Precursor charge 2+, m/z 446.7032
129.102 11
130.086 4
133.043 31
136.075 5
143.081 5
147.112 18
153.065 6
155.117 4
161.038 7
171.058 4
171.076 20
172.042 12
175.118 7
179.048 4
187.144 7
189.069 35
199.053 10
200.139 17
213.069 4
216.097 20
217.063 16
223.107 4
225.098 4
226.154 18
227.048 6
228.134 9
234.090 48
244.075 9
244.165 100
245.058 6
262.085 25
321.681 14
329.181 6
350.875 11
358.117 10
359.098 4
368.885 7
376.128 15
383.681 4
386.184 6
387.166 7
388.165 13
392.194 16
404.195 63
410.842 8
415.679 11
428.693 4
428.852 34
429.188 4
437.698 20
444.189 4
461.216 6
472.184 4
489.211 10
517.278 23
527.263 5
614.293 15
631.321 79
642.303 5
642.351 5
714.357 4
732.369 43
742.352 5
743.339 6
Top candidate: C[Carbamidomethyl]TNIC[Carbamidomethyl]PK
Estimated probability: 99%
Chemical formula: C35H61N11O12S2
Theoretical neutral mass: 891.3943 Da
Intensity explained: 68%
Bond coverage: 6 of 6
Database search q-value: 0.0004
Observed mass: 891.392 Da
Interpreted peaks: 129.102 y1-H2O, 130.086 y1-NH3, 133.043 a1, 147.112 y1, 200.139 internal NI-CO, 216.097 internal TN, 226.154 y2-H2O, 228.134 internal NI, 234.090 a2, 244.075 b2-H2O, 244.165 y2, 262.085 b2, 329.181 internal TNI, 358.117 b3-H2O, 359.098 b3-NH3, 376.128 b3, 386.184 y3-H2O, 387.166 y3-NH3, 388.165 internal NIC[Carbamidomethyl], 404.195 y3, 437.698 p-H2O^2, 461.216 a4, 472.184 b4-NH3, 489.211 b4, 517.278 y4, 614.293 y5-NH3, 631.321 y5, 714.357 y6-H2O, 732.369 y6

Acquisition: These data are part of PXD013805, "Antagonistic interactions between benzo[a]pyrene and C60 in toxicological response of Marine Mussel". The analysed material came from Mytilus galloprovincialis. Sample conditions: material: digestive gland. The peptides come from proteins digested with trypsin. What were the spectra measured on? LTQ Orbitrap Velos.